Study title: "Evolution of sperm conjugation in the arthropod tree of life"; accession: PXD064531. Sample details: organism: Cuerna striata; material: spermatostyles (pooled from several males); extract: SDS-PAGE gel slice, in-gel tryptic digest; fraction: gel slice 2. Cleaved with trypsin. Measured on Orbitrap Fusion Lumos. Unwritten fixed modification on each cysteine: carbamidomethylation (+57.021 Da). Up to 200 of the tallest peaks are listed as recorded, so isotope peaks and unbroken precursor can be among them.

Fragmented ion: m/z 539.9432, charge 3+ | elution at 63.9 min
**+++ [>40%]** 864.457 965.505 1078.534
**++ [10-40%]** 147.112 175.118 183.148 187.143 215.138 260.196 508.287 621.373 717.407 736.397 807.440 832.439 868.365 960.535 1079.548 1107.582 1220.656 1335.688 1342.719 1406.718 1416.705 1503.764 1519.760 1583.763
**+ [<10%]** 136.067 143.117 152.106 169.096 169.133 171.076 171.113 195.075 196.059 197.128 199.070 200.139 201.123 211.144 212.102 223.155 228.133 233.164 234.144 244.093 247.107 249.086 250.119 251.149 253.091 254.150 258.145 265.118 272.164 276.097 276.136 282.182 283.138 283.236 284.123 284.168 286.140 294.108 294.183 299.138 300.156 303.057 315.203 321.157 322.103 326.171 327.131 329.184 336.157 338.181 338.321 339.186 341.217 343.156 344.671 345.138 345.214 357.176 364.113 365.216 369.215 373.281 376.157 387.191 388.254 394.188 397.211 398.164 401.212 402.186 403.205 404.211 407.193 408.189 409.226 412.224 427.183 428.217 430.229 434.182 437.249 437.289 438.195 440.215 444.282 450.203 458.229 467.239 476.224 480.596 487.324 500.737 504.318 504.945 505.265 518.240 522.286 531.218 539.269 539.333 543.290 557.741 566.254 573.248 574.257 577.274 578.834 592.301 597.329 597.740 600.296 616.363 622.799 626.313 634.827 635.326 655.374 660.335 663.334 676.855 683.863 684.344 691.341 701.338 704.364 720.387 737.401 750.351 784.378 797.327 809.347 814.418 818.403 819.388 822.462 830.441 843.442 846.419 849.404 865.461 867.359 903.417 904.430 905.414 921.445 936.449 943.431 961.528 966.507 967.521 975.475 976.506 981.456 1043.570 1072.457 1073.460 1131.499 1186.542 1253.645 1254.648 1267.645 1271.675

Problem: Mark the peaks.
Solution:
147.11	y(1)+
260.20	y(2)+
373.28	y(3)+
187.14	y(3)++
487.32	y(4)+
616.36	y(5)+
717.41	y(6)+
832.44	y(7)+
960.54	y(8)+
1107.58	y(9)+
1220.66	y(10)+
1335.69	y(11)+
1406.72	y(12)+
1503.76	y(13)+
212.10	b(2)+
283.14	b(3)+
398.16	b(4)+
1131.50	b(10)+
566.25	b(10)++
814.42	y(7)-H2O+
1043.57	y(9)-CH4SO+
1271.68	y(11)-CH4SO+
1342.72	y(12)-CH4SO+
195.08	b(2)-NH3+
557.74	b(10)-NH3++
284.12	int PAD
300.16	int ADI
327.13	int TEN-H2O
341.22	int NIL
345.14	int TEN
357.18	int ENI

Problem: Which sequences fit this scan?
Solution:
1. NPADIM(+15.99)KDTENILK, probability 99%
Probable co-eluting peptide: ITGADLAVYR/2 at m/z 539.80, with y(1)+ 175.12, b(2)+ 215.14, y(2)+ 338.18, y(3)+ 437.25, y(4)+ 508.29, y(5)+ 621.37, y(6)+ 736.40, y(8)+ 864.46, y(9)+ 965.51